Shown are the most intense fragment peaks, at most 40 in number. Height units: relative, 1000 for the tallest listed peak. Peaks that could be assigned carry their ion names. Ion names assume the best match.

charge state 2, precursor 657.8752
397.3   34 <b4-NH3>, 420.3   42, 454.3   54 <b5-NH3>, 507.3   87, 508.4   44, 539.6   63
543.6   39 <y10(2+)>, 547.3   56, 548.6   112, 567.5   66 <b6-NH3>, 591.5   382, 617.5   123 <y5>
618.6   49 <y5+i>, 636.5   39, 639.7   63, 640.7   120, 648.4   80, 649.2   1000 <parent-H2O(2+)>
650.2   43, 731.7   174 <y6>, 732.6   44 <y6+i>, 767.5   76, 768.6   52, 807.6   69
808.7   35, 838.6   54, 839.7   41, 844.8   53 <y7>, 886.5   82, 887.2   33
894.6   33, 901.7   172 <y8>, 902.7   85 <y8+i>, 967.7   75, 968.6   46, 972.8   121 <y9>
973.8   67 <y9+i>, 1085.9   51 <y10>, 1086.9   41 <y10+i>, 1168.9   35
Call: QTIAGLNPM(+15.99)IIK
Reliability: confident
Formula: C58H103N15O17S; Theoretical neutral mass: 1313.7377 Da; Mass error: -1.4 ppm; Share of listed intensity explained: 55%; Backbone bonds with an ion: 6 of 11; Order taken from the database: Q1-T2, P8-K12

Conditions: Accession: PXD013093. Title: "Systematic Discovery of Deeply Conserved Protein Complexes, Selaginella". The sample is from Selaginella moellendorffii. Proteolytic enzyme: trypsin. Acquisition instrument: Orbitrap Fusion Lumos. Fragment m/z values are accurate only to about 0.5.